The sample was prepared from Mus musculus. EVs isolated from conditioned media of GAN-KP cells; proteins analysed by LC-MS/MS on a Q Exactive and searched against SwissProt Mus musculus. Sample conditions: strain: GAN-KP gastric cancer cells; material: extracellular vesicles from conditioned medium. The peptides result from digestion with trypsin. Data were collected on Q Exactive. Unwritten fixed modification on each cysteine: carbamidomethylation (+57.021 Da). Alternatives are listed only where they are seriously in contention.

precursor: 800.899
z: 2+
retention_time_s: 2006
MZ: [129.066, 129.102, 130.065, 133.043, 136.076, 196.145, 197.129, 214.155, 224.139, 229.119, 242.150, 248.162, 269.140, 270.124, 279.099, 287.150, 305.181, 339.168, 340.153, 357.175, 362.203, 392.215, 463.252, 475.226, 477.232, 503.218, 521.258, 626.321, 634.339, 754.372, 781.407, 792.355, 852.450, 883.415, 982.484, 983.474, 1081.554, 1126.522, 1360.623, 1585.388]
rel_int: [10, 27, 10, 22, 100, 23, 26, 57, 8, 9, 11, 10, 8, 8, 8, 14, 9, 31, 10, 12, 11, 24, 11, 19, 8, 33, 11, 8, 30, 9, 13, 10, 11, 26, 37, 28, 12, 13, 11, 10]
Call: QIDYVVEQYTNTK [99%]
Modifications: none
Calculated mass: 1599.7781 Da
Backbone bonds with an ion: 10 of 12
From protein: Prominin-1 (Prom1, O54990)
Position in protein: 212-224
Species: Mus musculus
Measured neutral mass: 1599.783 Da
Order not fixed by the main ion series: Q1-I2, T12-K13
Annotated peaks: 248.162 is y2+ +TK, 362.203 is y3+ +N, 463.252 is y4+ +T, 626.321 is y5+ +Y, 754.372 is y6+ +Q, 883.415 is y7+ +E, 982.484 is y8+ +V, 1081.554 is y9+ +V, 242.150 is b2+ +QI, 357.175 is b3+ +D, 129.102 is y1-H2O+, 224.139 is b2-H2O+, 339.168 is b3-H2O+, 340.153 is b3-NH3+, 503.218 is b4-NH3+, 214.155 is a2+, 229.119 is internal ID, 279.099 is internal DY, 477.232 is internal DYVV, 136.076 is imm Y